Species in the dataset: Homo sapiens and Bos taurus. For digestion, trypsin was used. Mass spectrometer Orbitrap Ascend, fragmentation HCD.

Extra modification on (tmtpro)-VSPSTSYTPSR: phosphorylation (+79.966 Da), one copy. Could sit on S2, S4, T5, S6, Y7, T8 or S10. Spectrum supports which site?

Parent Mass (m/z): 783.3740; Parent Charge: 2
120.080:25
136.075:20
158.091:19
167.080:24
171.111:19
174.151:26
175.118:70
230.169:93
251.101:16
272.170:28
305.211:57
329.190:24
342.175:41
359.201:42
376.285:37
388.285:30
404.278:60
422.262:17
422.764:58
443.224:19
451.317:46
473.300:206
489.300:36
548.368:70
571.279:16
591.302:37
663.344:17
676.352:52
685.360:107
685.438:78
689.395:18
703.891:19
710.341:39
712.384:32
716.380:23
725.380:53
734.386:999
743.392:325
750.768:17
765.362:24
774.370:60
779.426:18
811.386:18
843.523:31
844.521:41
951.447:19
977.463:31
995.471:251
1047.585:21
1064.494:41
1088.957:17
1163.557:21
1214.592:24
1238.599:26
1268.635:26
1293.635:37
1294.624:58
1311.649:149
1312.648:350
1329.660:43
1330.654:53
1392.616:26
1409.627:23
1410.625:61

Supporting ion data: b2 at 571.279 and y9 at 995.471. Fit: S2, not S4. The evidence from b2 at 571.279, y7 at 811.386 and y9 at 995.471 fits S2 and not T5. Putting the modification on S2 matches y6 at 710.341, y7 at 811.386 and y9 at 995.471; putting it on S6 does not. S2 carries the modification: (tmtpro)-VS(ph)PSTSYTPSR.

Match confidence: 0.99
Identified fragments: 175.118 y1, 359.201 y3, 710.341 y6, 811.386 y7, 995.471 y9, 404.278 b1, 571.279 b2, 158.091 y1-NH3, 342.175 y3-NH3, 443.224 y4-NH3, 977.463 y9-H2O, 1064.494 y10-H3PO4, 473.300 b2-H3PO4, 376.285 a1, 734.386 precursor-H3PO4²⁺, 774.370 precursor-H2O²⁺, 251.101 int(SY), 136.075 immonium Y, 305.211 cleaved tag